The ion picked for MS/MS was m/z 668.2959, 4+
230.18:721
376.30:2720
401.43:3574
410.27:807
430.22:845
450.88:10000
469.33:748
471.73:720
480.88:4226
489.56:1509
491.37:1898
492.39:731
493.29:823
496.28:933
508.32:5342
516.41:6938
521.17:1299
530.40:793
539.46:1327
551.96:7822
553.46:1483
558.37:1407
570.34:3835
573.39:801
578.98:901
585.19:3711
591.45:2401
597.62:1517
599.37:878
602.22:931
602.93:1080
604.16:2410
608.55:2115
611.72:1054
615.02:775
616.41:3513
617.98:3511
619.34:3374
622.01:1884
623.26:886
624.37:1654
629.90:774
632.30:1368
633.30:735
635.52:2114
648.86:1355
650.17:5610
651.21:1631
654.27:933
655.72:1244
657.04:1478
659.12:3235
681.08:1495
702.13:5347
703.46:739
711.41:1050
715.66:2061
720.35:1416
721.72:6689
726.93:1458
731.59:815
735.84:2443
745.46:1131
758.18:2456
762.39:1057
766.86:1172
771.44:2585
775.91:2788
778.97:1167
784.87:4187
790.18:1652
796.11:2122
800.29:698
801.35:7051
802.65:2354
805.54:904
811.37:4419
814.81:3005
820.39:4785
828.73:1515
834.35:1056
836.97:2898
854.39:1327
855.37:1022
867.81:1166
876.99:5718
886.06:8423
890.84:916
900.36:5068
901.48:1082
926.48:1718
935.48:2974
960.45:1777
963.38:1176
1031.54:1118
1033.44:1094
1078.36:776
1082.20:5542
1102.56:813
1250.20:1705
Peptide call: (+229.16)-TLEEVVMAEEEDEGTDRPGS(+79.97)PA - high, 98%
Modified residues: a TMT 6/10/11-plex tag on the N-terminus and phosphorylation on S20
Calculated mass: 2669.1618 Da
Precursor mass error: -2.7 ppm
Matched intensity: 28%
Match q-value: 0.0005
Source protein: SAC3 domain-containing protein 1 (SAC3D1, A6NKF1)
Taxon: Homo sapiens
Annotation: {"y9^2+": 469.33, "y5": 508.32, "b3": 573.39, "y11^2+": 591.45, "y12^2+": 655.72, "b4": 702.13, "y13^2+": 720.35, "b11^2+": 745.46, "y15-H3PO4^2+": 771.44, "y14^2+": 784.87, "b5": 801.35, "y15^2+": 820.39, "y16-H3PO4^2+": 836.97, "y16^2+": 886.06, "b6": 900.36, "b6 M+1": 901.48, "y17^2+": 935.48, "b7": 1031.54, "b17^2+": 1082.20, "b8": 1102.56}

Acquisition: The analysed material came from Homo sapiens. Experimental condition: strain: HEK293T; material: cells; extract: phosphopeptide enrichment (Fe-NTA); fraction: 2. Protease for the digest: trypsin. Fragmentation was carried out by CID, with Orbitrap Fusion Lumos as the instrument. Expect fragment mass errors of up to 0.5 m/z.